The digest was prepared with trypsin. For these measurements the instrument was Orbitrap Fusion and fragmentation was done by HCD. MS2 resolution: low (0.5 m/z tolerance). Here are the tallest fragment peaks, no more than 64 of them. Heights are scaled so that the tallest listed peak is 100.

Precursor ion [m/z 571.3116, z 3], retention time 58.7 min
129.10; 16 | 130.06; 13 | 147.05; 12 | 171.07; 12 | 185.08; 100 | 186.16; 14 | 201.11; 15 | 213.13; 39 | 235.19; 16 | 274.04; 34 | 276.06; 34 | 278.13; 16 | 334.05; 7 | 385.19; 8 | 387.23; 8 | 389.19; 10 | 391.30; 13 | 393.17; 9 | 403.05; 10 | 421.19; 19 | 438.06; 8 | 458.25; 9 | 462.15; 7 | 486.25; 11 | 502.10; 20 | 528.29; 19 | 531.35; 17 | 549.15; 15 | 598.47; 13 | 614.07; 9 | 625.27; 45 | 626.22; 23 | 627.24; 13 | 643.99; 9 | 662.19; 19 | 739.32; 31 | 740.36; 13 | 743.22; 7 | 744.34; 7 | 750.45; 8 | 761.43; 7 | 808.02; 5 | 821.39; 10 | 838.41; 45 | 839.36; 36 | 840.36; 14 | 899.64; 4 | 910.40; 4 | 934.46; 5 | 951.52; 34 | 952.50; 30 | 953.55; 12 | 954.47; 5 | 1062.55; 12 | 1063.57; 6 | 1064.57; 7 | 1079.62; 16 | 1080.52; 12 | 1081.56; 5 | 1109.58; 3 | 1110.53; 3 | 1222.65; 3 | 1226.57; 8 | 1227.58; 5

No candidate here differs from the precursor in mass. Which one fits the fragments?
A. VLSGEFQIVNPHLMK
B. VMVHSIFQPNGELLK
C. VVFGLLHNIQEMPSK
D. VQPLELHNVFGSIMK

A, VLSGEFQIVNPHLMK.

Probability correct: 99%
Peak assignments:
| m/z | ion |
|---|---|
| 129.10 | y1-18 |
| 147.05 | y1 |
| 185.08 | a2 |
| 213.13 | b2 |
| 278.13 | y2 |
| 391.30 | y3 |
| 458.25 | a5 |
| 486.25 | b5 |
| 528.29 | y4 |
| 614.07 | y10^2 |
| 625.27 | y5 |
| 626.22 | y5+i |
| 739.32 | y6 |
| 740.36 | y6+i |
| 750.45 | y13^2 |
| 761.43 | b7 |
| 821.39 | y7-17 |
| 838.41 | y7 |
| 934.46 | y8-17 |
| 951.52 | y8 |
| 1062.55 | y9-17 |
| 1063.57 | y9-17+i |
| 1079.62 | y9 |
| 1080.52 | y9+i |
| 1226.57 | y10 |
| 1227.58 | y10+i |